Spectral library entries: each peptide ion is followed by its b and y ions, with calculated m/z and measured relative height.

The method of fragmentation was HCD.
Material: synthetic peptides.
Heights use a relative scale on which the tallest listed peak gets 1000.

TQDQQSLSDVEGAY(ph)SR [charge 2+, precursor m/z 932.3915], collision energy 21
mz:175.119 ab:20 <y1>;
mz:230.114 ab:300 <b2>;
mz:262.151 ab:260 <y2>;
mz:345.140 ab:100 <b3>;
mz:473.199 ab:200 <b4>;
mz:505.181 ab:550 <y3>;
mz:576.218 ab:140 <y4>;
mz:601.258 ab:320 <b5>;
mz:633.239 ab:860 <y5>;
mz:688.290 ab:120 <b6>;
mz:760.325 ab:110 <y13 2+>;
mz:762.282 ab:500 <y6>;
mz:801.374 ab:350 <b7>;
mz:817.838 ab:260 <y14 2+>;
mz:861.350 ab:250 <y7>;
mz:888.406 ab:90 <b8>;
mz:976.377 ab:390 <y8>;
mz:1003.433 ab:170 <b9>;
mz:1063.409 ab:1000 <y9>;
mz:1102.501 ab:280 <b10>;
mz:1176.493 ab:270 <y10>;
mz:1231.544 ab:320 <b11>;
mz:1263.525 ab:600 <y11>;
mz:1288.565 ab:30 <b12>;
mz:1359.602 ab:220 <b13>;
mz:1391.584 ab:90 <y12>;
mz:1602.632 ab:80 <b14>;
mz:1634.669 ab:160 <y14>

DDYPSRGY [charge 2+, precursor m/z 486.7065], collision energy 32
mz:182.081 ab:20 <y1>;
mz:231.061 ab:100 <b2>;
mz:290.148 ab:170 <y5 2+>;
mz:371.680 ab:30 <y6 2+>;
mz:395.204 ab:20 <y3>;
mz:482.236 ab:140 <y4>;
mz:579.289 ab:1000 <y5>;
mz:742.352 ab:100 <y6>

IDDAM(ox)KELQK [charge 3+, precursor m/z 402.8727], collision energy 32
mz:147.113 ab:1000 <y1>;
mz:229.118 ab:191 <b2>;
mz:275.171 ab:270 <y2>;
mz:344.145 ab:34 <b3>;
mz:388.255 ab:360 <y3>;
mz:396.718 ab:225 <y6 2+>;
mz:432.236 ab:461 <y7 2+>;
mz:489.750 ab:303 <y8 2+>;
mz:517.298 ab:416 <y4>;
mz:547.263 ab:809 <y9 2+>;
mz:645.393 ab:584 <y5>;
mz:792.428 ab:236 <y6>;
mz:819.355 ab:124 <b7>;
mz:863.466 ab:101 <y7>

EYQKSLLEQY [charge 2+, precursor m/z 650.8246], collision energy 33
mz:182.081 ab:780 <y1>;
mz:293.113 ab:1000 <b2>;
mz:310.140 ab:280 <y2>;
mz:421.172 ab:180 <b3>;
mz:439.182 ab:40 <y3>;
mz:549.267 ab:40 <b4>;
mz:552.266 ab:20 <y4>;
mz:636.299 ab:80 <b5>;
mz:665.350 ab:10 <y5>;
mz:749.383 ab:120 <b6>;
mz:862.467 ab:100 <b7>;
mz:880.477 ab:90 <y7>;
mz:991.509 ab:120 <b8>;
mz:1008.536 ab:60 <y8>;
mz:1119.568 ab:10 <b9>

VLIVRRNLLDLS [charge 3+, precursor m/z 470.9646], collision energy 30
mz:106.050 ab:100 <y1>;
mz:213.160 ab:20 <b2>;
mz:539.366 ab:10 <b9 2+>;
mz:543.325 ab:10 <y9 2+>;
mz:596.880 ab:1000 <b10 2+>;
mz:599.867 ab:180 <y10 2+>;
mz:653.422 ab:110 <b11 2+>;
mz:656.409 ab:110 <y11 2+>

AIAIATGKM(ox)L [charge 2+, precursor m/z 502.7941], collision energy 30
mz:132.102 ab:140 <y1>;
mz:185.128 ab:1000 <b2>;
mz:256.166 ab:840 <b3>;
mz:279.137 ab:110 <y2>;
mz:369.250 ab:90 <b4>;
mz:375.215 ab:20 <y7 2+>;
mz:407.232 ab:70 <y3>;
mz:410.733 ab:10 <y8 2+>;
mz:440.287 ab:20 <b5>;
mz:464.254 ab:170 <y4>;
mz:467.276 ab:10 <y9 2+>;
mz:565.301 ab:300 <y5>;
mz:598.356 ab:10 <b7>;
mz:636.339 ab:610 <y6>;
mz:726.451 ab:10 <b8>;
mz:749.423 ab:180 <y7>;
mz:820.460 ab:350 <y8>;
mz:873.486 ab:20 <b9>

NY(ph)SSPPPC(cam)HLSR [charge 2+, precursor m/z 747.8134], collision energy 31
mz:175.119 ab:70 <y1>;
mz:262.151 ab:20 <y2>;
mz:358.080 ab:430 <b2>;
mz:375.235 ab:60 <y3>;
mz:385.192 ab:60 <y6 2+>;
mz:433.719 ab:180 <y7 2+>;
mz:445.112 ab:110 <b3>;
mz:482.245 ab:690 <y8 2+>;
mz:512.294 ab:60 <y4>;
mz:525.761 ab:60 <y9 2+>;
mz:532.144 ab:90 <b4>;
mz:672.325 ab:20 <y5>;
mz:690.792 ab:30 <y11 2+>;
mz:769.377 ab:200 <y6>;
mz:866.430 ab:480 <y7>;
mz:963.483 ab:1000 <y8>;
mz:1050.515 ab:240 <y9>;
mz:1137.547 ab:290 <y10>